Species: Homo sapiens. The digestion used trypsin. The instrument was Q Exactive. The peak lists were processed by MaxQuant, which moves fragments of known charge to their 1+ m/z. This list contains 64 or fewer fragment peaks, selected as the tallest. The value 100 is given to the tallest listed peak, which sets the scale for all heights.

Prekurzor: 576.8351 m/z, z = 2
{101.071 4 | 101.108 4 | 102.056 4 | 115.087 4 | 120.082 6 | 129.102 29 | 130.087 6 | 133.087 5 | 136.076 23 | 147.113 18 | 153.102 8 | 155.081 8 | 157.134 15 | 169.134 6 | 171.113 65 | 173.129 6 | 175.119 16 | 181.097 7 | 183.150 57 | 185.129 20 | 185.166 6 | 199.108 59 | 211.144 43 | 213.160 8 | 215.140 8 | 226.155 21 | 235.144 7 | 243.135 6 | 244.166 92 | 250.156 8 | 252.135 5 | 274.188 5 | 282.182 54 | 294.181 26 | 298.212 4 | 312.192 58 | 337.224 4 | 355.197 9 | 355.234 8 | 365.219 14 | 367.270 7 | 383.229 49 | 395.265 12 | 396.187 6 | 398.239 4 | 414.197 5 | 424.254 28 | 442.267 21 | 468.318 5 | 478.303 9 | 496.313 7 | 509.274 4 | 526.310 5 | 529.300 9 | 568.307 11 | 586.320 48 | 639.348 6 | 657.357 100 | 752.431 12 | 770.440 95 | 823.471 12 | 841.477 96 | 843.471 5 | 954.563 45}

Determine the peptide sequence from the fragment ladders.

The precursor sits at m/z 576.8351 with charge 2+, so the neutral mass is 1151.656 Da.

y ladder (C-terminus first), start = water + proton (19.018):
y1 147.113: +128.095 = K
y2 244.166: +97.053 = P
y4 442.267: +198.101 = a gap that may be P + T (this step gives no order)
y5 529.300: +87.033 = S
y6 586.320: +57.020 = G
y7 657.357: +71.037 = A
y8 770.440: +113.083 = L/I
y9 841.477: +71.037 = A
y10 954.563: +113.086 = L/I
From the last y ion to the whole peptide (MH+): 198.10 = a gap that may be P + T (this step gives no order)

b series, N-terminal end first, starting from the mass of a proton (1.007):
b2 199.108: +198.101 = a gap that may be P + T (this step gives no order)
b3 312.192: +113.084 = L/I
b4 383.229: +71.037 = A
b5 496.313: +113.084 = L/I

Combined: <gap 198.101>LALAGS<gap 198.101>PK. These steps give only the mass of each gap. Read L as L or I.

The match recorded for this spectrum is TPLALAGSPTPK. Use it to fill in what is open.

198.101: TP, 198.100 by calculation
198.101: PT, 198.100 by calculation
Calculated mass 1151.655 Da; observed 1151.656 Da.

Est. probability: 99%
Matched peaks: imm. K 101.108, y1-H2O 129.102, y1-NH3 130.087, y1 147.113, LA-CO internal 157.134, a2 171.113, b2-H2O 181.097, PL-CO internal 183.150, LA internal 185.129, b2 199.108, PL internal 211.144, y2-H2O 226.155, y2 244.166, PLA internal 282.182, b3-H2O 294.181, LAL internal 298.212, b3 312.192, a4 355.234, b4-H2O 365.219, b4 383.229, PLAL internal 395.265, y4-H2O 424.254, y4 442.267, a5 468.318, b5-H2O 478.303, b5 496.313, y11^2 526.310, y5 529.300, y6-H2O 568.307, y6 586.320, y7-H2O 639.348, y7 657.357, y8-H2O 752.431, y8 770.440, y9-H2O 823.471, y9 841.477, y10 954.563